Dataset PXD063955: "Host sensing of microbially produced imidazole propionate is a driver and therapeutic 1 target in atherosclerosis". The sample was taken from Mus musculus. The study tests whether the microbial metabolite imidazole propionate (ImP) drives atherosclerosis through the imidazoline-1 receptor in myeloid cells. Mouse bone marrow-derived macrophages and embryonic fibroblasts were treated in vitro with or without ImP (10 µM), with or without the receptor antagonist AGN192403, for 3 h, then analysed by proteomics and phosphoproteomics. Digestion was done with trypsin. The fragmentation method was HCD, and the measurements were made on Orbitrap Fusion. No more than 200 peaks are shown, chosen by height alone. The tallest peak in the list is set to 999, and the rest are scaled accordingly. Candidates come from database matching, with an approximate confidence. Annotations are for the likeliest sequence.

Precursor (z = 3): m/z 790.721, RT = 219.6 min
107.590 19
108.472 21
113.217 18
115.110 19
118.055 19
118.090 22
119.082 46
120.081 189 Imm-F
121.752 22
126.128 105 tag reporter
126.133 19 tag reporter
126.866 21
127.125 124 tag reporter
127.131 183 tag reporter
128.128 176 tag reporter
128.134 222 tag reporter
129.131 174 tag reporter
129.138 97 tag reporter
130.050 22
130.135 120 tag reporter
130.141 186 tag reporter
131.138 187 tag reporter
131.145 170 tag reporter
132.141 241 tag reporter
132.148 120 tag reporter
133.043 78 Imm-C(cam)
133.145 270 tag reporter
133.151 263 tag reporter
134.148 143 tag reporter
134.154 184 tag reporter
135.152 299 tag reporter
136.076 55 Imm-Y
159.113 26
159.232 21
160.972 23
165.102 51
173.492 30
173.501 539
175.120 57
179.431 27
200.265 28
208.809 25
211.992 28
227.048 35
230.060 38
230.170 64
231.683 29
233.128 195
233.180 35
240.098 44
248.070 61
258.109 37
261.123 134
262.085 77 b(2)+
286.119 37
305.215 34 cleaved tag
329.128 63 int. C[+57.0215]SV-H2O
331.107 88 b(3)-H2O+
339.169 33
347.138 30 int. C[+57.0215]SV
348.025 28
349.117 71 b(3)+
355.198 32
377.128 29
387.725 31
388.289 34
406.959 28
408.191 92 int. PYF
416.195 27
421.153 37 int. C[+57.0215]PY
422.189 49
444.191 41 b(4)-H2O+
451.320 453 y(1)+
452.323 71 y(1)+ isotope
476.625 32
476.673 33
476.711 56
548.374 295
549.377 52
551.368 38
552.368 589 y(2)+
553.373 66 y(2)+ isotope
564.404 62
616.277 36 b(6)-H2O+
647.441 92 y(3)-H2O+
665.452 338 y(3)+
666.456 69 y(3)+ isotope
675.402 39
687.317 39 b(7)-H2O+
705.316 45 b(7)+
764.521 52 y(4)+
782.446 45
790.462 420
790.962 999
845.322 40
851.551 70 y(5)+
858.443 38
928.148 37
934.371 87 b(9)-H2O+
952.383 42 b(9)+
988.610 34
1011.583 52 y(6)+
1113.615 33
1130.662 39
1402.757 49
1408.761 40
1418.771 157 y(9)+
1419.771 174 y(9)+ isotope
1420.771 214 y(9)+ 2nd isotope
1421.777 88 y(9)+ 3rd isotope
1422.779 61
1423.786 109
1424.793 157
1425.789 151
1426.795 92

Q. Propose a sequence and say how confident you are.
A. TC[+57.0215]SLTAASC[+57.0215]PYFC[+57.0215]SVLTK[+304.2071] - 0.99

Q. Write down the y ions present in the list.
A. y1, y2, y3, y4, y5, y6 and y9.

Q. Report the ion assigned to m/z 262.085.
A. m/z 262.085 corresponds to b(2)+, i.e. the first 2 residues (TC), charge 1+.

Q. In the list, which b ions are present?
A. b2, b3, b7 and b9.